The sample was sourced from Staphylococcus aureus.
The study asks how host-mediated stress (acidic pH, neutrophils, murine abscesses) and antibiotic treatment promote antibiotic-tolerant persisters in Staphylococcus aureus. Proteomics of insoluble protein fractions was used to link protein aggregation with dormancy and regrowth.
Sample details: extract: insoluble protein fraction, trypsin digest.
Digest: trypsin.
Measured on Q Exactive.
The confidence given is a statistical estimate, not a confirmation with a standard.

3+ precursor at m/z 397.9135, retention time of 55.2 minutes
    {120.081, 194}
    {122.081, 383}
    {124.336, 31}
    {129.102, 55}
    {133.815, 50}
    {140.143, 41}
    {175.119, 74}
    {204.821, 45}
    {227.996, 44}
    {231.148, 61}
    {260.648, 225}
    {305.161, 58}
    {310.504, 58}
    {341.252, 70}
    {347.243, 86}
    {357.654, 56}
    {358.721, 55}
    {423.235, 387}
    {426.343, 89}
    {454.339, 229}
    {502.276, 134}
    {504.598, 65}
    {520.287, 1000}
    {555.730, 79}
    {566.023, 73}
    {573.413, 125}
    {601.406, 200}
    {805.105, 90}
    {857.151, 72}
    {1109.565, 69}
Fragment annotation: 120.081 [F immonium], 175.119 [y1], 260.648 [y4++], 305.161 [y2-NH3], 341.252 [b3], 423.235 [y3], 426.343 [a4], 454.339 [b4], 502.276 [y4-H2O], 520.287 [y4], 573.413 [a5], 601.406 [b5]
Proposed sequence: KVILFAPTFR
Match confidence: 99%
Modified residues: none | Calculated mass: 1190.7176 Da | Precursor error: +0.9 ppm | Matched intensity: 66% | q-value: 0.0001 | Order not shown by the fragments: K1-I3, T8-F9